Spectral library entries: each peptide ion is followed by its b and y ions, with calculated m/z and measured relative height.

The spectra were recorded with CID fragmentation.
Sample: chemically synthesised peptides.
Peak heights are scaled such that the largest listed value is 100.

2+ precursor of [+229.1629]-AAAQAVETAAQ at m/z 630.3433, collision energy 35
218.114/30% y2
289.151/7% y3
372.244/4% b2
390.198/15% y4
519.241/30% y5
571.340/7% b4
618.309/4% y6
642.377/11% b5
741.446/63% b6
870.488/41% b7
971.536/19% b8
1042.573/85% b9
1113.610/100% b10

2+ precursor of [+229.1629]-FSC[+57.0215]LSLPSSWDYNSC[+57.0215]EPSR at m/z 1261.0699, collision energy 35
359.204/3% y3
377.239/2% b1
464.271/4% b2
488.246/1% y4
624.301/14% b3
648.277/1% y5
735.309/6% y6
737.385/17% b4
824.417/50% b5
849.352/5% y7
892.881/2% y15^2+
937.501/44% b6
1012.415/64% y8
1034.554/2% b7
1121.586/4% b8
1127.442/9% y9
1208.618/7% b9
1313.521/6% y10
1394.698/2% b10
1400.554/7% y11
1487.586/5% y12
1509.724/30% b11
1584.638/100% y13
1672.788/3% b12
1697.722/11% y14
1784.754/13% y15
1786.831/5% b13
1897.839/5% y16

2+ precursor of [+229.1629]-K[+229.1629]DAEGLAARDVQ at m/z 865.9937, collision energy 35
517.273/1% y4
536.824/3% b6^2+
572.342/5% b7^2+
587.428/12% b1
588.310/4% y5
607.861/5% b8^2+
659.347/5% y6
685.911/13% b9^2+
702.455/61% b2
743.425/100% b10^2+
772.431/4% y7
773.492/6% b3
792.959/38% b11^2+
829.453/34% y8
902.535/23% b4
958.495/3% y9
959.556/5% b5
1029.532/57% y10
1072.640/5% b6
1143.677/4% b7
1144.559/13% y11
1214.714/4% b8

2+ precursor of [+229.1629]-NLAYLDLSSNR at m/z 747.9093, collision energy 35
344.213/16% b1
346.172/2% y6^2+
376.194/7% y3
457.297/15% b2
463.226/2% y4
519.764/3% y9^2+
528.334/21% b3
576.310/100% y5
691.337/34% y6
804.421/19% y7
919.509/88% b6
967.484/16% y8
1032.593/9% b7
1038.521/19% y9
1119.625/5% b8
1151.605/9% y10
1206.657/15% b9
1320.700/24% b10

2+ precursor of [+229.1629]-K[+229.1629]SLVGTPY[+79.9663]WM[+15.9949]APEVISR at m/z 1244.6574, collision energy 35
375.235/4% y3
474.303/17% y4
587.428/46% b1
603.346/1% y5
674.460/29% b2
692.886/2% b8^2+
700.399/56% y6
771.436/26% y7
773.344/2% y12^2+
787.544/54% b3
801.855/6% y13^2+
859.443/6% b10^2+
886.613/100% b4
894.962/4% b11^2+
918.471/6% y8
943.634/32% b5
1008.009/1% b13^2+
1044.682/68% b6
1057.544/8% b14^2+
1104.551/13% y9
1114.086/6% b15^2+
1141.734/31% b7
1157.602/22% b16^2+
1347.580/5% y10
1384.764/5% b8
1444.633/56% y11
1545.681/9% y12
1570.844/5% b9
1602.702/27% y13
1701.771/9% y14
1717.879/6% b10
1788.916/11% b11
1814.855/4% y15
1901.887/8% y16

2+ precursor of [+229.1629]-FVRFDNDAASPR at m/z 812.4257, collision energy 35
272.172/3% y2
359.204/2% y3
377.239/5% b1
430.241/2% y4
476.307/5% b2
501.278/94% y5
504.777/1% b6^2+
562.290/9% b7^2+
597.809/3% b8^2+
616.305/4% y6
624.310/4% y11^2+
632.408/6% b3
633.327/7% b9^2+
676.843/7% b10^2+
725.370/7% b11^2+
730.348/51% y7
779.477/4% b4
845.375/3% y8
894.503/63% b5
992.443/9% y9
1008.546/4% b6
1123.573/100% b7
1194.610/2% b8
1265.648/6% b9
1352.680/7% b10
1449.732/4% b11

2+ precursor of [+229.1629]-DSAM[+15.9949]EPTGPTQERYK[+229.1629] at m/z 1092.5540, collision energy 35
695.440/20% y3
703.385/30% y10^2+
779.344/20% b5
920.459/100% y14^2+
1207.663/20% y8
1405.764/70% y10

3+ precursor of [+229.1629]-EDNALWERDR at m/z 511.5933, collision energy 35
175.119/18% y1
223.627/12% y3^2+
290.146/4% y2
359.213/4% b1
381.188/6% y5^2+
437.730/3% y6^2+
446.247/1% y3
473.249/4% y7^2+
474.240/40% b2
530.270/67% y8^2+
575.290/3% y4
587.784/6% y9^2+
588.283/15% b3
622.317/7% b8^2+
659.320/31% b4
679.831/100% b9^2+
761.369/4% y5
772.404/15% b5
958.483/1% b6
1087.526/6% b7